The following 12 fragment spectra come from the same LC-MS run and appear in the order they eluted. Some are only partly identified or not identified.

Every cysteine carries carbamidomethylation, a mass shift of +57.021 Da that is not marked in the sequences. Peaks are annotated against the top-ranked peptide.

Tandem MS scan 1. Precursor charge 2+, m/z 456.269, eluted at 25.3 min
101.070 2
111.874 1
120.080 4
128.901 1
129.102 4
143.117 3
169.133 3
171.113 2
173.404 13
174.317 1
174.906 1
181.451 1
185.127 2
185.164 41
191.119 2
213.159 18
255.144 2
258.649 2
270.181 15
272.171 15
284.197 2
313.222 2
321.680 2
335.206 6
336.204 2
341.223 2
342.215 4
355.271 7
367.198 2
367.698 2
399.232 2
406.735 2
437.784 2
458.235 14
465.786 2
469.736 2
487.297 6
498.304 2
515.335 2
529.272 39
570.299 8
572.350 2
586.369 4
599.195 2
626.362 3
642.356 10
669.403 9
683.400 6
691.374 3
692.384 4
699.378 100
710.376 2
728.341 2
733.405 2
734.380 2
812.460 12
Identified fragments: 272.171 y2; 458.235 y4; 529.272 y5; 642.356 y6; 321.680 y6(2+); 699.378 y7; 812.460 y8; 406.735 y8(2+); 213.159 b2; 270.181 b3; 255.144 y2-17; 185.164 a2; 143.117 internal-LG-28; 171.113 internal-LG; 185.127 internal-LA; 284.197 internal-LGL
Candidates, best first:
* VLGLAGEPR (99%)
Theoretical neutral mass: 910.5236 Da | Intensity explained: 68% | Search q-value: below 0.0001 | Protein: Acyl-CoA dehydrogenase (acdA2, A0A0D8FYM8) | Species: Ferrimicrobium acidiphilum | Observed mass: 910.523 Da | Order not fixed by the main ion series: G6-E7, P8-R9
Apparently also in the isolation window: RLEVQAPGIVQR [z=3] - 399.232 b3; 498.304 b4; 572.350 y5; 626.362 b5; 669.403 y6

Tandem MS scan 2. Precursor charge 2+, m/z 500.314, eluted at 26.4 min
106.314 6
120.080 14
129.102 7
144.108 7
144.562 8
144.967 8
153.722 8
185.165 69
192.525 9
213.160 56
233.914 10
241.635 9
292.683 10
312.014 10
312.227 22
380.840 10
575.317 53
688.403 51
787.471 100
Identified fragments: 575.317 y7; 688.403 y8; 787.471 y9; 213.160 b2; 312.227 b3; 129.102 y1-18; 185.165 a2
Candidates, best first:
* IVVIGVGSGAK (90%)
Theoretical neutral mass: 998.6124 Da | Intensity explained: 77% | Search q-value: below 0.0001 | Protein: Phthiocerol synthesis polyketide synthase type I PpsC (ppsC, A0A0D8FW97) | Species: Ferrimicrobium acidiphilum | Observed mass: 998.613 Da | Order not fixed by the main ion series: I1-V2, G5-K11

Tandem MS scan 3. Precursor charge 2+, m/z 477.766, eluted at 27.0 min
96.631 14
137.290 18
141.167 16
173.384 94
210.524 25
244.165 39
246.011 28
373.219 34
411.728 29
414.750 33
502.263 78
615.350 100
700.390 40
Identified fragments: 373.219 y3; 502.263 y4; 615.350 y5
Candidates, best first:
* EPILETPR (90%)
Theoretical neutral mass: 953.5182 Da | Intensity explained: 39% | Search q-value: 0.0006 | Protein: Cyclic di-GMP phosphodiesterase Gmr (gmr5, A0A0D8FU03) | Species: Ferrimicrobium acidiphilum | Observed mass: 953.517 Da | Order not fixed by the main ion series: E1-I3, T6-R8

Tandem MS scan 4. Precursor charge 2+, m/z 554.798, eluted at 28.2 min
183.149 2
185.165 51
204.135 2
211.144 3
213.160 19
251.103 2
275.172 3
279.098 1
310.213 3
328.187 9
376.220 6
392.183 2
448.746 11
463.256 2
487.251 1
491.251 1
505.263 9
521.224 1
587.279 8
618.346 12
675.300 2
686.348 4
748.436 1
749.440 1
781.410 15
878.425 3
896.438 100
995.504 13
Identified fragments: 204.135 y2; 275.172 y3; 376.220 y4; 505.263 y5; 618.346 y6; 781.410 y7; 896.438 y8; 995.504 y9; 213.160 b2; 328.187 b3; 491.251 b4; 487.251 y5-18; 878.425 y8-18; 185.165 a2; 463.256 a4; 251.103 internal-DY-28; 279.098 internal-DY; 392.183 internal-DYL; 521.224 internal-DYLE
Candidates, best first:
* LVDYLETAGK (99%)
Theoretical neutral mass: 1107.5812 Da | Intensity explained: 88% | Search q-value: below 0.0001 | Protein: Long-chain-fatty-acid--CoA ligase (FEAC_23600, A0A0D8FRX7) | Species: Ferrimicrobium acidiphilum | Observed mass: 1107.581 Da | Order not fixed by the main ion series: G9-K10

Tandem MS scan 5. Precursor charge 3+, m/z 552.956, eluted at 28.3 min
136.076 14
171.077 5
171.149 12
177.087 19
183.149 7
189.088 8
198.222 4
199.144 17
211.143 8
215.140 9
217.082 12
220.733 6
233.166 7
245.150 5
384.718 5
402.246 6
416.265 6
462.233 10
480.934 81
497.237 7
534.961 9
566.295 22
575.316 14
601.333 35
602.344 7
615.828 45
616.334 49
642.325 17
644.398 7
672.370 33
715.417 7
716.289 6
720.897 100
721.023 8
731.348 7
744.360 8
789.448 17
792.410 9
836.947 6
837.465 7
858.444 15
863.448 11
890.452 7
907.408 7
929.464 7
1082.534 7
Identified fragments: 416.265 y4; 566.295 y10(2+); 615.828 y11(2+); 672.370 y12(2+); 720.897 y13(2+); 480.934 y13(3+); 217.082 b2; 189.088 a2; 616.334 y11(2+) isotope
Candidates, best first:
* TDPLVTRDDVEGIAR (90%)
Theoretical neutral mass: 1655.8479 Da | Intensity explained: 50% | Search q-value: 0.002 | Protein: HTH-type transcriptional regulator McbR (mcbR3, A0A0D8FU66) | Species: Ferrimicrobium acidiphilum | Observed mass: 1655.846 Da | Order not fixed by the main ion series: T1-D2, T6-E11, G12-R15

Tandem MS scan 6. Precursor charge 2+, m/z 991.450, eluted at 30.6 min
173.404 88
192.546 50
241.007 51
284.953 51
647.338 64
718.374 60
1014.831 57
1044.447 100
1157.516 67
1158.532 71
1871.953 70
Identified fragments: 1044.447 y9; 1157.516 y10
Candidates, best first:
* EQDNPQLIFESM[+15.9949]NSTGR (60%)
* none of these (40%)
Observed mass: 1980.885 Da

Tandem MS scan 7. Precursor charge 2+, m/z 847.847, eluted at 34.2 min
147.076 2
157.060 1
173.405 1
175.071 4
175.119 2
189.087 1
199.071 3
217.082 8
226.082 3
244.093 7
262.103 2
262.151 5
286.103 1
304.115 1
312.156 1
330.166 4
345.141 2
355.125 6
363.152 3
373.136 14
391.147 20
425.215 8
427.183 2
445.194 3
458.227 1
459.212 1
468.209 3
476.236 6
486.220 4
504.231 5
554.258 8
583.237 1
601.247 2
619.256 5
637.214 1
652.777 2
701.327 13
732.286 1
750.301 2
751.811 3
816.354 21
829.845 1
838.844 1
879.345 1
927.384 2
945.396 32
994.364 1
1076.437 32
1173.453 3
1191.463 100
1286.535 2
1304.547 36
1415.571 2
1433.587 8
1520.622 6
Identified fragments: 175.119 y1; 262.151 y2; 425.215 y3; 554.258 y4; 701.327 y5; 816.354 y6; 945.396 y7; 1076.437 y8; 1191.463 y9; 1304.547 y10; 652.777 y10(2+); 1433.587 y11; 1520.622 y12; 175.071 b2; 262.103 b3; 391.147 b4; 504.231 b5; 619.256 b6; 750.301 b7; 879.345 b8; 994.364 b9; 927.384 y7-18; 1173.453 y9-18; 1286.535 y10-18; 1415.571 y11-18; 751.811 y12-18(2+); 157.060 b2-18; 244.093 b3-18; 373.136 b4-18; 486.220 b5-18; 601.247 b6-18; 732.286 b7-18; 147.076 a2; 363.152 a4; 476.236 a5; 838.844 parent-18(2+); 189.087 internal-SE-28; 199.071 internal-SE-18; 217.082 internal-SE; 286.103 internal-SSE-18; 304.115 internal-SSE; 312.156 internal-SEI-18; 330.166 internal-SEI; 445.194 internal-SEID
Candidates, best first:
* SSSEIDMEDFEYSR (99%)
Theoretical neutral mass: 1693.6777 Da | Intensity explained: 94% | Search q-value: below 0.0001 | Protein: ATP-dependent zinc metalloprotease FtsH (ftsH1, A0A0D8FZ00) | Species: Ferrimicrobium acidiphilum | Observed mass: 1693.679 Da | Order not fixed by the main ion series: none

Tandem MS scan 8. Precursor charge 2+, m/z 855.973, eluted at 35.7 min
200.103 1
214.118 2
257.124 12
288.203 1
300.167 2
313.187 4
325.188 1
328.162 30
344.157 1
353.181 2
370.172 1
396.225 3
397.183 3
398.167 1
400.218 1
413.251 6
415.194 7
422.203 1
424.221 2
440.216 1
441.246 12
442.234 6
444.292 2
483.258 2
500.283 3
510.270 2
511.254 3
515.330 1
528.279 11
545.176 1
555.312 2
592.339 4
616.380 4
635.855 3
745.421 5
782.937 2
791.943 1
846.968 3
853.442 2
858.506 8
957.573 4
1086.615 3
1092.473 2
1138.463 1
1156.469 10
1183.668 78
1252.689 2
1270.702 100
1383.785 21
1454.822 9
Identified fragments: 288.203 y2; 444.292 y4; 515.330 y5; 616.380 y6; 745.421 y7; 858.506 y8; 957.573 y9; 1086.615 y10; 1183.668 y11; 592.339 y11(2+); 1270.702 y12; 635.855 y12(2+); 1383.785 y13; 1454.822 y14; 791.943 y15(2+); 257.124 b3; 328.162 b4; 441.246 b5; 528.279 b6; 853.442 b9; 1252.689 y12-18; 782.937 y15-18(2+); 424.221 b5-17; 510.270 b6-18; 511.254 b6-17; 300.167 a4; 413.251 a5; 500.283 a6; 846.968 parent-18(2+); 200.103 internal-AQ; 313.187 internal-QAI; 400.218 internal-QAIS
Candidates, best first:
* GAQAISPEVLETAGVIR (99%)
Theoretical neutral mass: 1709.9312 Da | Intensity explained: 87% | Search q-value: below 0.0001 | Protein: Large ribosomal subunit protein uL15 (rplO, A0A0D8FX62) | Species: Ferrimicrobium acidiphilum | Observed mass: 1709.931 Da | Order not fixed by the main ion series: G1-A2, G14-V15, I16-R17

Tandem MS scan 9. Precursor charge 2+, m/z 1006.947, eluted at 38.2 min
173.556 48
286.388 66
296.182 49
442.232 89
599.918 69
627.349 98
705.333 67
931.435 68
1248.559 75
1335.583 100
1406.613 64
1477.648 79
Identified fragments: 705.333 y6; 1248.559 y11; 1335.583 y12; 1406.613 y13; 1477.648 y14
Candidates, best first:
* AFWMAASGEEIDAVEACR (90%)
Theoretical neutral mass: 2011.8768 Da | Intensity explained: 44% | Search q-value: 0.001 | Protein: Putative polyketide biosynthesis enoyl-CoA hydratase PksH (pksH, A0A0D8FW65) | Species: Ferrimicrobium acidiphilum | Observed mass: 2011.879 Da | Order not fixed by the main ion series: A1-M4, G8-D12, A13-R18

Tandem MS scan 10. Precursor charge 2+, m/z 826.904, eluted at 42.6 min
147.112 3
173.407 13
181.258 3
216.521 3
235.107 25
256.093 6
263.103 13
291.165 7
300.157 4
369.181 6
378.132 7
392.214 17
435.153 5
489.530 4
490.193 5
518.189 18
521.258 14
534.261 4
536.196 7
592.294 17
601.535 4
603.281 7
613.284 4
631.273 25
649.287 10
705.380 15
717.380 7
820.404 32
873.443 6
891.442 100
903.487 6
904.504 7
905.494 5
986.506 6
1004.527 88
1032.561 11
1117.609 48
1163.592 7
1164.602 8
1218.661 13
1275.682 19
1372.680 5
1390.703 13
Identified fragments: 147.112 y1; 291.165 y3; 392.214 y4; 521.258 y5; 592.294 y6; 705.380 y7; 820.404 y8; 891.442 y9; 1004.527 y10; 1117.609 y11; 1218.661 y12; 1275.682 y13; 1390.703 y14; 263.103 b2; 378.132 b3; 435.153 b4; 536.196 b5; 649.287 b6; 986.506 y10-18; 518.189 b5-18; 631.273 b6-18; 235.107 a2; 300.157 internal-IAD
Candidates, best first:
* DFDGTLIADLAETGSK (99%)
Theoretical neutral mass: 1651.7941 Da | Intensity explained: 81% | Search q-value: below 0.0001 | Protein: GTPase Obg (obg, A0A0D8FXR1) | Species: Ferrimicrobium acidiphilum | Observed mass: 1651.793 Da | Order not fixed by the main ion series: D1-F2, G14-S15

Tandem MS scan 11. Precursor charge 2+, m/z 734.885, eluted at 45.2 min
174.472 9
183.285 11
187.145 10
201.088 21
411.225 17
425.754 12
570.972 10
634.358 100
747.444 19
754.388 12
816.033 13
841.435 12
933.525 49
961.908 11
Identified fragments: 634.358 y6; 747.444 y7; 933.525 y8
Candidates, best first:
* FTTWWIPGVSFK (90%)
Theoretical neutral mass: 1467.7551 Da | Intensity explained: 55% | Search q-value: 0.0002 | Protein: Uncharacterized protein (FEAC_26860, A0A0D8FRK7) | Species: Ferrimicrobium acidiphilum | Observed mass: 1467.755 Da | Order not fixed by the main ion series: F1-W4, P7-K12

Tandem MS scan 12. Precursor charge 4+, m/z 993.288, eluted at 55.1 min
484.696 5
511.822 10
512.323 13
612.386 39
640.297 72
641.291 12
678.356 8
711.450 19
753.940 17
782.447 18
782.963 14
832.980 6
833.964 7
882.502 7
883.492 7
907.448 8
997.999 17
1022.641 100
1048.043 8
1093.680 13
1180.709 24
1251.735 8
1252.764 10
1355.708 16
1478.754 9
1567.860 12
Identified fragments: 612.386 y5; 711.450 y6; 1022.641 y9; 511.822 y9(2+); 1093.680 y10; 1180.709 y11; 1251.735 y12; 753.940 y15(2+); 782.447 y16(2+); 832.980 y17(2+); 882.502 y18(2+); 640.297 b7; 907.448 b10; 1478.754 b15
Candidates, best first:
* GDPADALPAVQQMLATTSNLVLVTGPGTASAPTIVPILNR (90%)
Theoretical neutral mass: 3969.1245 Da | Intensity explained: 73% | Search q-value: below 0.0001 | Protein: Receptor family ligand binding region (FEAC_17160, A0A0D8FU55) | Species: Ferrimicrobium acidiphilum | Observed mass: 3969.123 Da | Order not fixed by the main ion series: G1-L7, P8-V10, Q11-A15, T16-L22, P26-T28, P32-I34, P36-R40

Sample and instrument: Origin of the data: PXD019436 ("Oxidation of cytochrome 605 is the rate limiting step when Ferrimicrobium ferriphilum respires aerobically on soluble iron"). Organism(s): Ferrimicrobium acidiphilum DSM 19497. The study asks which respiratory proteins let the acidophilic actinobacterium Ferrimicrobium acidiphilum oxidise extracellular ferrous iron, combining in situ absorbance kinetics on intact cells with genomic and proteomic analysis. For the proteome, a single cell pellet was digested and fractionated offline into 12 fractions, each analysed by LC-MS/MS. Sample conditions: strain: DSM 19497; material: cells. Peptides were produced with trypsin as the protease. Data were collected with HCD fragmentation on Orbitrap Fusion.